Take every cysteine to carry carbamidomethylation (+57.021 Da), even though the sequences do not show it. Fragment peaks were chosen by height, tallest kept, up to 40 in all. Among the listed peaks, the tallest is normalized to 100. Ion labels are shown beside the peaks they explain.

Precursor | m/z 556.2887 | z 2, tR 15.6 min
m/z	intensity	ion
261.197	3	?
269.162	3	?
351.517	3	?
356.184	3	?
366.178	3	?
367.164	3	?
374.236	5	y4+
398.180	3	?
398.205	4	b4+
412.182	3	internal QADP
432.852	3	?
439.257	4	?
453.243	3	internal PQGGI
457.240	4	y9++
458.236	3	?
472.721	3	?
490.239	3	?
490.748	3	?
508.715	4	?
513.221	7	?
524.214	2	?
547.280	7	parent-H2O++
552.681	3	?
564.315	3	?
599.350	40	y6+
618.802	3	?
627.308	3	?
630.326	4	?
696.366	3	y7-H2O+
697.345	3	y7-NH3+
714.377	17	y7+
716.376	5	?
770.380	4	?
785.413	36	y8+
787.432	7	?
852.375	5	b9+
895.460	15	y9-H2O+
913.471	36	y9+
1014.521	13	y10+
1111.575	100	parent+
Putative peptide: PTQADPQGGIK
Certainty: 0.99
Chemical formula: C47H78N14O17
Precursor error: -3.7 ppm
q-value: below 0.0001
Protein: Large ribosomal subunit protein uL24 (rplX, B8H4E5)
Position in protein: 49-59
Species: Caulobacter vibrioides
Order taken from the database: P6-Q7, I10-K11

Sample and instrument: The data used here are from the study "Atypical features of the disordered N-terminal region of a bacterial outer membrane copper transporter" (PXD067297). Sample organism: Caulobacter vibrioides NA1000. The peptides come from proteins digested with trypsin. Recorded on timsTOF Pro.